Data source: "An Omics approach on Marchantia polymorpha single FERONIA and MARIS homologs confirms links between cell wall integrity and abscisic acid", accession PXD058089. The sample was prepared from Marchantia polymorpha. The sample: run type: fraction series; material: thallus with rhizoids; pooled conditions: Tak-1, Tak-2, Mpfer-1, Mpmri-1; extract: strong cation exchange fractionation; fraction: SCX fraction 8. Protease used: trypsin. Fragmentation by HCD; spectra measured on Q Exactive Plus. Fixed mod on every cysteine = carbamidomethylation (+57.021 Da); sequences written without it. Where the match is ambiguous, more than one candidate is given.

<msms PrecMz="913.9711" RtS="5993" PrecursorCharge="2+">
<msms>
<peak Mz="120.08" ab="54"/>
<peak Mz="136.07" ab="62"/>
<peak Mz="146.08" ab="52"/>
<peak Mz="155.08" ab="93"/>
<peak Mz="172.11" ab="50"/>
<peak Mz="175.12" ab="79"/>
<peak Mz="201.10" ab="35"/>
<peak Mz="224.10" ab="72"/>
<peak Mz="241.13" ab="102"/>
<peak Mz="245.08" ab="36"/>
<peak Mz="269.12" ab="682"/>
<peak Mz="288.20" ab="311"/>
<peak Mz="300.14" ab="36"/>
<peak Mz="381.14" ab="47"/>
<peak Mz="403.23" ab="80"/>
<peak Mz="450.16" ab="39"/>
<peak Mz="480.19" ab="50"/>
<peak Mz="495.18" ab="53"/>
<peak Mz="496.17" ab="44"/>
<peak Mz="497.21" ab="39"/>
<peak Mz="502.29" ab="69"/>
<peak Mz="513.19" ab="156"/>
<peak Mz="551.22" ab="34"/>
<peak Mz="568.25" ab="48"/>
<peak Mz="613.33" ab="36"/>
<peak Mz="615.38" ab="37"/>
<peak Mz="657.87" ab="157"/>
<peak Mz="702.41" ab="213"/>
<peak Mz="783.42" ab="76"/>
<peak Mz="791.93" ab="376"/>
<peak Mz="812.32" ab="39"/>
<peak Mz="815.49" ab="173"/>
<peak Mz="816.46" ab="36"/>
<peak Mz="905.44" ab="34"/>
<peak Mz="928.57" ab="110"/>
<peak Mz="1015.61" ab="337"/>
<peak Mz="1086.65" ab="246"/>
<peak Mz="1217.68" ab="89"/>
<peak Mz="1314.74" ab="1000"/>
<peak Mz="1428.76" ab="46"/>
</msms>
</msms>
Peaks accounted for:
y_1 +R	175.12
y_2 +L	288.20
y_3 +D	403.23
y_4 +V	502.29
y_5 +L	615.38
y_6 +S	702.41
y_7 +L	815.49
y_8 +L	928.57
y_9 +S	1015.61
y_10 +A	1086.65
y_11 +M	1217.68
y_12 +P	1314.74
y_12 2+	657.87
y_13 +N	1428.76
y_15 2+ +PG	791.93
b_2 +ED	245.08
b_5 +PGN	513.19
b_8 +PMA	812.32
y_15-NH3 2+	783.42
b_4-H2O	381.14
b_5-H2O	495.18
b_5-NH3	496.17
p-NH3 2+	905.44
int PG	155.08
int PGN	269.12
int PMA	300.14
int PGNPM	497.21
int PGNPMA	568.25
ID: EDPGNPMASLLSLVDLR
How sure: confident
Monoisotopic mass: 1825.9244 Da
Precursor error: +1.8 ppm
Explained intensity: 88%
Bond coverage: 14 of 16
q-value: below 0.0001
Protein match: BTB domain-containing protein (AXG93_903s1160, A0A176W107)
Residues: 269-285
Organism: Marchantia polymorpha
Measured neutral mass: 1825.928 Da
Residues the ladder does not order: E1-D2, P3-G4